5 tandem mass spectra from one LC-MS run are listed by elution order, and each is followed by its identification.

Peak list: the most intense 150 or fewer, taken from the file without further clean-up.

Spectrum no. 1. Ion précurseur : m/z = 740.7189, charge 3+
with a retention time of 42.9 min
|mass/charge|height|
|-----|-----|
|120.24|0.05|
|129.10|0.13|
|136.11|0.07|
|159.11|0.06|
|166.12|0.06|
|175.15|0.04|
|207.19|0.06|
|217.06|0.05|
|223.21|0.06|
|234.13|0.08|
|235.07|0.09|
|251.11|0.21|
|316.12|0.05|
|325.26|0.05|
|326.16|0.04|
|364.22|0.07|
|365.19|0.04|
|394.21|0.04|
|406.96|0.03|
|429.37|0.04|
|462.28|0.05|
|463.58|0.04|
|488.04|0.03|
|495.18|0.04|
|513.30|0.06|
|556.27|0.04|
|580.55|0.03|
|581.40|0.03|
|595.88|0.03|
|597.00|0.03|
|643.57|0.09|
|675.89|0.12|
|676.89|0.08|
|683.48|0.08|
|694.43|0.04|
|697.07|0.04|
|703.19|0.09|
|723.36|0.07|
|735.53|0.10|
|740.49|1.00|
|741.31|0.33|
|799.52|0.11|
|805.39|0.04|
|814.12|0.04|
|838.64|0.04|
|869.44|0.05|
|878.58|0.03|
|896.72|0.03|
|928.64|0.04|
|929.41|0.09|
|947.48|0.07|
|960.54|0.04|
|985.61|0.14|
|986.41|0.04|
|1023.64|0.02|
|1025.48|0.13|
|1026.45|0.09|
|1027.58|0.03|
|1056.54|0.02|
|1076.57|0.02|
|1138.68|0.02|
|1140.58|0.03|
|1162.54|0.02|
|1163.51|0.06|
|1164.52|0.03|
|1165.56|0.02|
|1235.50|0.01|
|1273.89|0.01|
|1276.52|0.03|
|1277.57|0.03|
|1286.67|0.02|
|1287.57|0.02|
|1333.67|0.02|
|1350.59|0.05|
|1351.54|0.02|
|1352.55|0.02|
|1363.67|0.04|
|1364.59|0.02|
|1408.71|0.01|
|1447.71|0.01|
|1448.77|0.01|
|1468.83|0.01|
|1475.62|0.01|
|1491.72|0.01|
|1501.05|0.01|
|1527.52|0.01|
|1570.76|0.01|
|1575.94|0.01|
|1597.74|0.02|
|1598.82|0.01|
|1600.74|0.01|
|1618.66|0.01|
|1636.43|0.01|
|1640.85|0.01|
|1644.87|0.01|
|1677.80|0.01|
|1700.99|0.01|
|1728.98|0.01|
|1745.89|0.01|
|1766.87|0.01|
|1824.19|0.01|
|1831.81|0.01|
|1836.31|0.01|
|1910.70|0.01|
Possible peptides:
- LHLGTTPHSLSEPDFRDLGK (0.99)
Explained intensity: 26%; Observed mass: 2219.135 Da; Residues the ladder does not order: G4-T6, P7-H8, P13-D14, F15-D17, L18-K20
Matched peaks:
129.10: y1-H2O
159.11: y3++
223.21: a2
251.11: b2
364.22: b3
429.37: b8++
703.19: y19+++
735.53: y6
799.52: y14++
929.41: y17++
947.48: y8
985.61: y18++
1076.57: y9
1163.51: y10
1164.52: y10 isotope
1276.52: y11
1363.67: y12
1364.59: y12 isotope
1597.74: y14
1598.82: y14 isotope

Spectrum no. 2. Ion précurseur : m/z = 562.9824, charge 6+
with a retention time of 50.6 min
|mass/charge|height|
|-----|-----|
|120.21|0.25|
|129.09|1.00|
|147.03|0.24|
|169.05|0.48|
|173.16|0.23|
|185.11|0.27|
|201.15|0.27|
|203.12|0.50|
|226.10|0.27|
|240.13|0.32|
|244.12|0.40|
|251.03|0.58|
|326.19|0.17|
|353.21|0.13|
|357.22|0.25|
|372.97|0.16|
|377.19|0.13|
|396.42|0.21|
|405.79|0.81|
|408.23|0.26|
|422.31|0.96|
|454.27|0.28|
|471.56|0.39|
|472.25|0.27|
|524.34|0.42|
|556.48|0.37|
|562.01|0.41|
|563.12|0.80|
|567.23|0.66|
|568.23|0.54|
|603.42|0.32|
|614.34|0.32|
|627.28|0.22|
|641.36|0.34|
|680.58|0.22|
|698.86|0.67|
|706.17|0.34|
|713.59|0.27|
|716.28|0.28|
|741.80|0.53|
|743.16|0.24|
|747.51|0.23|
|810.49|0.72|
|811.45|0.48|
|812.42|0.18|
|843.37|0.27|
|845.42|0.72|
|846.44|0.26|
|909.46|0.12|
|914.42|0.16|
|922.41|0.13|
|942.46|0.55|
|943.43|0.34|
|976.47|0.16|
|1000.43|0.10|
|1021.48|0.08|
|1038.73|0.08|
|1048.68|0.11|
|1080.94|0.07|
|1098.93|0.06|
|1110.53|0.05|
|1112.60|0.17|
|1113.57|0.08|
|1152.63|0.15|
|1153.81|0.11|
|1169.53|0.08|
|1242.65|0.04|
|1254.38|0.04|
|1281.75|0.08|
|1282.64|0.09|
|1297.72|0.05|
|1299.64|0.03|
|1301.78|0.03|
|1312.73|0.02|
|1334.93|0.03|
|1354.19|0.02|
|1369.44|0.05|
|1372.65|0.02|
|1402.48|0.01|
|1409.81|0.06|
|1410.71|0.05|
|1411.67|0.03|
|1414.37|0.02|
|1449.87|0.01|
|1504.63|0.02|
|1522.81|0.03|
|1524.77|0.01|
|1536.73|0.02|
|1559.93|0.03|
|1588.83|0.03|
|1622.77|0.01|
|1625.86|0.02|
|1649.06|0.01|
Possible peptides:
- KGYEEVHVPALKPKPFASDEQLVPVEKLPK (0.99)
Explained intensity: 46%; Observed mass: 3371.851 Da; Residues the ladder does not order: K1-V6, P9-A10, L11-D19, E20-L22, E26-K27
Matched peaks:
120.21: imm. F
129.09: y1-H2O
147.03: y1
169.05: b2-NH3
226.10: y2-H2O
244.12: y2
357.22: y3
405.79: y7++
422.31: b7++
471.56: b8++
614.34: y5
698.86: b19+++
706.17: b6
713.59: y6
741.80: b20+++ or y13++
810.49: y7
811.45: y7 isotope
843.37: b7
909.46: y8
914.42: a8
942.46: b8
943.43: b8 isotope
1021.48: b9-H2O
1038.73: b19-H2O++
1110.53: b10
1282.64: b23++
1559.93: b14-NH3

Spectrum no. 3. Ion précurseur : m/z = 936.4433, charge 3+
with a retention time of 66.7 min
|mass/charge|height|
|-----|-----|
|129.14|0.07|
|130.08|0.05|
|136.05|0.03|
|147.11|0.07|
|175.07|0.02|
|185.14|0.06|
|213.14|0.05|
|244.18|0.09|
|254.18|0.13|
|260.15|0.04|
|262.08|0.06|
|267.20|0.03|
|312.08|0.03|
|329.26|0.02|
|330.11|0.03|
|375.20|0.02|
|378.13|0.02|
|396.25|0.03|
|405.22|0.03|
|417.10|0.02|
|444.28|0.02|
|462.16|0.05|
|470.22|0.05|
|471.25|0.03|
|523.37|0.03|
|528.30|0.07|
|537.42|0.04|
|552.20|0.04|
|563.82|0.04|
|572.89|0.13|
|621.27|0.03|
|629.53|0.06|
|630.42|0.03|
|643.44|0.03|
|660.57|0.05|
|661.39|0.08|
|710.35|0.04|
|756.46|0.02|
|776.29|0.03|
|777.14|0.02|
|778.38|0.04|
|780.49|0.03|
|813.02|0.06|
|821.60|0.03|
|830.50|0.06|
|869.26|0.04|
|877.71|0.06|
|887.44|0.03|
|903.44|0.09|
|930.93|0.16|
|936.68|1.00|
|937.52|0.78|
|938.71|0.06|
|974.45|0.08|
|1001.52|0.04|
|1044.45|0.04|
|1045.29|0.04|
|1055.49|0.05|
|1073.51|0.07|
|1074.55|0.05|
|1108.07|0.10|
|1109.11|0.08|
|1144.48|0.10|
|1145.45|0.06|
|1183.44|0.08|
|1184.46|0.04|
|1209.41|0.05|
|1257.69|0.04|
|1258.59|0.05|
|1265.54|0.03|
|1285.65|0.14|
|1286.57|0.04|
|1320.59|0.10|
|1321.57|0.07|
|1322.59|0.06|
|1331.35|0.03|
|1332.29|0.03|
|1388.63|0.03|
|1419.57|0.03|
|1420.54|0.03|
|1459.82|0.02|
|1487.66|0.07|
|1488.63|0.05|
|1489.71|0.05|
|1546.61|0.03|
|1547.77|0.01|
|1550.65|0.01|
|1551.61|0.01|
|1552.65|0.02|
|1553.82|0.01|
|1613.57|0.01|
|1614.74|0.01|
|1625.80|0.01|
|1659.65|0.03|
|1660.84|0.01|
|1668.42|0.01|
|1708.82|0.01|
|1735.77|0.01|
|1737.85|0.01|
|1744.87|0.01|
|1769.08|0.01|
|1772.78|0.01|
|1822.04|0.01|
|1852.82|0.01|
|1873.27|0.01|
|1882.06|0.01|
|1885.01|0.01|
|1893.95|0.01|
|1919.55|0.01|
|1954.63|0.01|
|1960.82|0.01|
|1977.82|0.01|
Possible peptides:
- EAGTRNEESVALMVHEEFGQMSLDK (0.90)
Explained intensity: 30%; Organism: Xenopus laevis; Observed mass: 2806.308 Da; Residues the ladder does not order: E1-E8, E17-F18
Matched peaks:
129.14: y1-H2O
147.11: y1
262.08: y2
375.20: y3
462.16: y4
537.42: b10++
572.89: b11++
629.53: b12++
710.35: y12++
776.29: y13++
778.38: y7
813.02: b15++
877.71: b16++
887.44: b8
974.45: b9
1044.45: b19++
1055.49: b10-H2O
1073.51: b10
1074.55: b10 isotope
1108.07: b20++
1144.48: b11
1145.45: b11 isotope
1183.44: y10
1184.46: y10 isotope
1257.69: b12
1320.59: y11
1321.57: y11 isotope
1388.63: b13
1419.57: y12
1487.66: b14
1488.63: b14 isotope
1550.65: y13
1551.61: y13 isotope
1735.77: b16-H2O

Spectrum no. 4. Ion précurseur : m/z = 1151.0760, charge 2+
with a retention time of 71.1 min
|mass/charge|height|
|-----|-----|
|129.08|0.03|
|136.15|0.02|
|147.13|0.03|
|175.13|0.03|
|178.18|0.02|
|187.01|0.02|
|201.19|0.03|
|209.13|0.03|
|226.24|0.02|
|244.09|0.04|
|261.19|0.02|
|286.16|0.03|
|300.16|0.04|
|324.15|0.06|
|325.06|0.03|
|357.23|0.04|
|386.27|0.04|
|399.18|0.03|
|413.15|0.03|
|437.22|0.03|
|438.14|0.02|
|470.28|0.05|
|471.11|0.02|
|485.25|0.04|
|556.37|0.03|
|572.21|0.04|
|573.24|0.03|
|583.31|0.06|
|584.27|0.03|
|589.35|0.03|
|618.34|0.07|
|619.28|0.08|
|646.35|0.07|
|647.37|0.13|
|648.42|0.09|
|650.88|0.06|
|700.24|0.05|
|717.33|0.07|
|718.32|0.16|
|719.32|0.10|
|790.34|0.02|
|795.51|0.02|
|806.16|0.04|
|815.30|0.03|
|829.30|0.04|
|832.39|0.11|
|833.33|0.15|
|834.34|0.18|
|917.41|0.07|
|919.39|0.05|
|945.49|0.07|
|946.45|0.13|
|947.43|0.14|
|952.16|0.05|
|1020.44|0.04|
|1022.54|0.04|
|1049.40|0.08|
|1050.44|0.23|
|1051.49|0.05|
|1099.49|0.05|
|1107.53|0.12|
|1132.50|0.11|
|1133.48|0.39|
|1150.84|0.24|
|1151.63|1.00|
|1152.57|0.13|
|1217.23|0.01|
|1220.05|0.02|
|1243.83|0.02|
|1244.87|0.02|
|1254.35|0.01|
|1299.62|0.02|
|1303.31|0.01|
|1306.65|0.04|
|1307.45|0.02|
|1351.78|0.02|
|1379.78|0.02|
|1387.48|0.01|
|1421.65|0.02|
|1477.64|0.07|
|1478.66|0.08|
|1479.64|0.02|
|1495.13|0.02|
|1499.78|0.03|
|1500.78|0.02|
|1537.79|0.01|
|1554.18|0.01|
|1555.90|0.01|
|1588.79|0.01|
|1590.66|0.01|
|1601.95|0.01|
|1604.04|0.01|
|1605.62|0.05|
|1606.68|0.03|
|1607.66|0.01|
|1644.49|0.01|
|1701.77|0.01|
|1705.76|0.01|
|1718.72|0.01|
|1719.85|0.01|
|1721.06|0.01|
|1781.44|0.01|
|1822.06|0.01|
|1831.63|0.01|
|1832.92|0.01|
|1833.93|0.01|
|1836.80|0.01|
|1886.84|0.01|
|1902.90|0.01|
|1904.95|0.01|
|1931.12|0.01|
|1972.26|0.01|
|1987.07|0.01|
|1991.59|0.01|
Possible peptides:
- LGEVALLQGNHQIVEMCYQR (0.90)
Explained intensity: 15%; Observed mass: 2300.137 Da; Residues the ladder does not order: L1-E3, G9-N10, Q12-V14, M16-Q19
Matched peaks:
136.15: imm. Y
175.13: y1
286.16: y2-NH3
300.16: b3
399.18: b4
470.28: b5
471.11: b5 isotope
583.31: b6
584.27: b6 isotope
700.24: y5
829.30: y6
952.16: y16++
1132.50: b11
1243.83: b12-NH3
1306.65: y10
1477.64: y12
1478.66: y12 isotope
1588.79: y13-NH3
1601.95: b15
1605.62: y13
1606.68: y13 isotope
1701.77: y14-NH3
1718.72: y14
1719.85: y14 isotope

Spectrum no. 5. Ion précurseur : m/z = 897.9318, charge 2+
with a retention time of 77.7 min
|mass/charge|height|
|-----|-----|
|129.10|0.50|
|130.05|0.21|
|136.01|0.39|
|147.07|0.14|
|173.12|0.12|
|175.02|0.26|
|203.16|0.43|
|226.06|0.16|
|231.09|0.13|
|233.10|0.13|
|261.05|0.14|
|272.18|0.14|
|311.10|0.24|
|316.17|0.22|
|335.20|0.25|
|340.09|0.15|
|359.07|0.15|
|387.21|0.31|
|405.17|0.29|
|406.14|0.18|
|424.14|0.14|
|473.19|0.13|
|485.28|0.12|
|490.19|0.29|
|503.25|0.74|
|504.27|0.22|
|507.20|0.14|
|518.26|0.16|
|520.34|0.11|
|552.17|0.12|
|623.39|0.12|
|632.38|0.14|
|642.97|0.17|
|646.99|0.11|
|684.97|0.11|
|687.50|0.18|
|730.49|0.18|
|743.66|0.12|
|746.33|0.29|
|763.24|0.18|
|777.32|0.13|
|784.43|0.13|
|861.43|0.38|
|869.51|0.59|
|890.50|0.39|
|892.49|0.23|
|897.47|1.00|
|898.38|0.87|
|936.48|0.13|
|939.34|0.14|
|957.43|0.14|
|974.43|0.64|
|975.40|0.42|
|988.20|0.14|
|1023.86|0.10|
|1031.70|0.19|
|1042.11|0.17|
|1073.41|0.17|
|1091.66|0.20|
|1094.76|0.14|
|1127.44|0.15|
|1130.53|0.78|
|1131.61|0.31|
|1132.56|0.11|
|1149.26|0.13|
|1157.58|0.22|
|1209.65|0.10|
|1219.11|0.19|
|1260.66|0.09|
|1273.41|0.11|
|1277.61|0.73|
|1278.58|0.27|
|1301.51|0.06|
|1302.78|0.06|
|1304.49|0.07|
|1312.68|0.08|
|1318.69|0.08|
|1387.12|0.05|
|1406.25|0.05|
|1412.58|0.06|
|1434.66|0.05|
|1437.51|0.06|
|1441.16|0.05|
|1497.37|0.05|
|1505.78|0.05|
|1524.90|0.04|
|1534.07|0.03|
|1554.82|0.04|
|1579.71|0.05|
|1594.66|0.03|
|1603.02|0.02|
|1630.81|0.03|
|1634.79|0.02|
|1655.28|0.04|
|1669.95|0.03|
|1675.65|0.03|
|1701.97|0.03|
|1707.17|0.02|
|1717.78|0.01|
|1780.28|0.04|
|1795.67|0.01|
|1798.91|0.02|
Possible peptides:
- MASDIFGVLDNEPASTK (0.99)
Explained intensity: 42%; Organism: Xenopus laevis; Observed mass: 1793.849 Da; Residues the ladder does not order: M1-A2, P13-A14, S15-T16
Matched peaks:
129.10: y1-H2O
147.07: y1
175.02: a2
203.16: b2
231.09: y2-NH3
272.18: b3-H2O
335.20: y3
405.17: b4
485.28: y5-H2O
490.19: a5
503.25: y5
504.27: y5 isotope
518.26: b5
632.38: y6
746.33: y7
861.43: y8
957.43: y9-NH3
974.43: y9
975.40: y9 isotope
1073.41: y10
1130.53: y11
1131.61: y11 isotope
1260.66: y12-NH3
1277.61: y12
1278.58: y12 isotope
1505.78: y14
1630.81: b16-H2O

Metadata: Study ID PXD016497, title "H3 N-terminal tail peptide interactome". Organism: Xenopus laevis. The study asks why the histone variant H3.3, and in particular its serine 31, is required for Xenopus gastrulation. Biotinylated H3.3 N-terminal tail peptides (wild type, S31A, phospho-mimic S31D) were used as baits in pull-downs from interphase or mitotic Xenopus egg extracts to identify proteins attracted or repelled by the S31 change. Streptavidin beads carrying biotinylated H3.3 tail peptides incubated with interphase or mitotic egg extracts, washed, on-bead trypsin/LysC digestion, C18 StageTip desalting; RSLCnano nanoLC coupled to an Orbitrap Fusion Tribrid; Sequest HF search (Proteome Discoverer). Conditions of this sample: material: egg extract; extract: biotinylated H3.3 N-terminal tail peptide pull-down, streptavidin beads. Proteins were cut into peptides with trypsin. Dissociation method: HCD. The fragment scans are low resolution (about ±0.5 m/z).